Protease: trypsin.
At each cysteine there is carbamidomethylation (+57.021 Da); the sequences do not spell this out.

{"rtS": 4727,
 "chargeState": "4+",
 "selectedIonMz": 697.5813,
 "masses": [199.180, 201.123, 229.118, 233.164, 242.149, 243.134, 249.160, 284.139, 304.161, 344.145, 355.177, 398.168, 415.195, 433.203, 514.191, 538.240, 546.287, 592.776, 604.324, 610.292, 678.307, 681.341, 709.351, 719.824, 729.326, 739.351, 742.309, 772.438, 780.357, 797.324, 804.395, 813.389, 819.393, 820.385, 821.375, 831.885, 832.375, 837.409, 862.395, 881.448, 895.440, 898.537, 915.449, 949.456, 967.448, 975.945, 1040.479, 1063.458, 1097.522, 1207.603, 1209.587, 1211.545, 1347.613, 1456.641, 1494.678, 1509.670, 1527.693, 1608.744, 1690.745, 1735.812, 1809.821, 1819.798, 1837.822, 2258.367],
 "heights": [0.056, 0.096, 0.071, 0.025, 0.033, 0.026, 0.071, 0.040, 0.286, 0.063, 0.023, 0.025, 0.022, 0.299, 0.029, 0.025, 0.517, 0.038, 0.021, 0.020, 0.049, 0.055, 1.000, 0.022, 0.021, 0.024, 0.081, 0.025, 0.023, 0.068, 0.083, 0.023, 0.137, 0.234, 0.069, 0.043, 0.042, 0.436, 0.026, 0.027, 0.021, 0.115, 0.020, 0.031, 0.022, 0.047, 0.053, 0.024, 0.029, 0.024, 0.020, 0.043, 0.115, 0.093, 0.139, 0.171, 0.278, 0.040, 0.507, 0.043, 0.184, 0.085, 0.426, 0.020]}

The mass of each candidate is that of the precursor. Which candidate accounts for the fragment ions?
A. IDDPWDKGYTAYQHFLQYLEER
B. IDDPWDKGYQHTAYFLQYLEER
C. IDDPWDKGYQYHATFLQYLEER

B.

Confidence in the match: 99%
Peak assignments: 201.123 = a2 | 229.118 = b2 | 242.149 = internal-LQ | 243.134 = internal-LE | 284.139 = internal-PW | 304.161 = y2 | 344.145 = b3 | 355.177 = y5++ | 415.195 = y3-H2O | 433.203 = y3 | 514.191 = internal-DDPW | 546.287 = y4 | 678.307 = b11++ | 709.351 = y5 | 719.824 = b12-H2O++ | 742.309 = b6 | 819.393 = y6-H2O | 820.385 = y6-NH3 | 837.409 = y6 | 967.448 = b16-NH3++ | 975.945 = b16++ | 1456.641 = b12 | 1509.670 = b13-H2O | 1527.693 = b13 | 1690.745 = b14 | 1809.821 = a15 | 1819.798 = b15-H2O | 1837.822 = b15